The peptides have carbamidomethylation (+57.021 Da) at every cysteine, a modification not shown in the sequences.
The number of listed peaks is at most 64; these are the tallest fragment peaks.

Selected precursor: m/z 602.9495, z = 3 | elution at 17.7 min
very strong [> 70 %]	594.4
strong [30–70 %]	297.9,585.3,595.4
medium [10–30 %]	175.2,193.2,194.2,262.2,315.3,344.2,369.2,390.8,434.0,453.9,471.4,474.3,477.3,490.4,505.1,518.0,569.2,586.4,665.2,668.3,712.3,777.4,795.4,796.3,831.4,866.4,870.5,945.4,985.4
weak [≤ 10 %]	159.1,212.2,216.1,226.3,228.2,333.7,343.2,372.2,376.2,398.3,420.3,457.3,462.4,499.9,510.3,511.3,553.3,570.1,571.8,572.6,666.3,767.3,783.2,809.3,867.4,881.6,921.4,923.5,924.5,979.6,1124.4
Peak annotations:
  175.2 y_1
  212.2 b_3
  297.9 y_5^2
  369.2 y_3
  398.3 b_10-18^2
  434.0 y_9^2 or b_11-18^2
  462.4 y_10^2 or b_12-18^2
  471.4 b_12^2
  499.9 b_13^2
  571.8 b_15^2
  594.4 y_5
  595.4 y_5 iso1
  665.2 y_6
  712.3 b_9
  809.3 y_8
  866.4 y_9
  867.4 y_9 iso1
  923.5 y_10
Shortlist:
* GPGAGGDEATAGGGSAPQPPR [fairly confident]
Chemical formula: C73H115N25O29
Error: -1.4 ppm
Matched intensity: 37%
Protein: Insulin receptor substrate 2 (IRS2, Q9Y4H2)
Neutral mass: 1805.827 Da

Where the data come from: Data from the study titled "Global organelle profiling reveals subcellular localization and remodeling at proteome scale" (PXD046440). Species in the dataset: Homo sapiens and Human coronavirus OC43. Recorded for this sample: strain: HEK293; material: cells. The protease here was trypsin. The instrument in this experiment was Orbitrap Fusion Lumos; ions were fragmented by HCD. Fragments were measured at unit resolution, so match them within 0.5 m/z.